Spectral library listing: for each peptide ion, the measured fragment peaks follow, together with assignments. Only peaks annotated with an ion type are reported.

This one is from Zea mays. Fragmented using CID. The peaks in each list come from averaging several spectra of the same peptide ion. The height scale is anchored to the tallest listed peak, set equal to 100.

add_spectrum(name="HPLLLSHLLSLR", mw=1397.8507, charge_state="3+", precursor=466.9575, x=[235.115, 324.224, 330.188, 369.728, 375.228, 461.281, 488.311, 526.325, 556.354, 574.362, 582.867, 601.394, 631.393, 633.396, 643.383, 661.392, 738.451, 780.437, 807.475, 825.482, 938.567, 1051.648, 1164.736], intensity=[8, 14, 10, 11, 21, 21, 80, 18, 6, 15, 21, 100, 28, 13, 37, 37, 34, 12, 12, 72, 42, 27, 8], label=["b2", "PLL internal", "b3-H2O", "y6++", "y3", "b4", "y4", "y9++", "b5-H2O", "b5", "y10++", "y5", "y11++", "a6", "b6-H2O", "b6", "y6", "b7-H2O", "y7-H2O", "y7", "y8", "y9", "y10"])
Estimated confidence: near certain